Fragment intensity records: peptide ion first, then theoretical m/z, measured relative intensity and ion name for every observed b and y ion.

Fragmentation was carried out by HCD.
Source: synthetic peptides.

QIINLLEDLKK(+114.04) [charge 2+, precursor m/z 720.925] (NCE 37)
242.150|68.0 <b(2)+>
261.156|68.0 <y(1)+>
355.234|18.0 <b(3)+>
389.251|100.0 <y(2)+>
469.277|14.0 <b(4)+>
502.335|62.0 <y(3)+>
582.361|5.0 <b(5)+>
617.362|41.0 <y(4)+>
746.404|46.0 <y(5)+>
859.488|58.0 <y(6)+>
972.572|27.0 <y(7)+>
1086.615|34.0 <y(8)+>
1199.699|36.0 <y(9)+>

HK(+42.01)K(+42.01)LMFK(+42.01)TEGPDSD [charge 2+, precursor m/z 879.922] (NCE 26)
433.157|59.0 <y(4)+>
478.277|12.0 <b(3)+>
490.178|100.0 <y(5)+>
591.361|33.0 <b(4)+>
619.221|14.0 <y(6)+>
720.268|30.0 <y(7)+>
722.402|54.0 <b(5)+>
869.470|37.0 <b(6)+>
890.374|10.0 <y(8)+>
1039.576|82.0 <b(7)+>
1140.623|41.0 <b(8)+>
1269.666|85.0 <b(9)+>
1326.688|61.0 <b(10)+>

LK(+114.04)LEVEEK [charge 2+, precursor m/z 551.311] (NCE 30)
147.113|14.0 <y(1)+>
276.155|22.0 <y(2)+>
356.229|19.0 <b(2)+>
405.198|10.0 <y(3)+>
469.313|7.0 <b(3)+>
494.769|24.0 <y(7)++>
504.266|16.0 <y(4)+>
598.356|4.0 <b(4)+>
633.309|21.0 <y(5)+>
697.424|4.0 <b(5)+>
746.393|100.0 <y(6)+>
826.467|7.0 <b(6)+>
955.509|3.0 <b(7)+>
988.531|18.0 <y(7)+>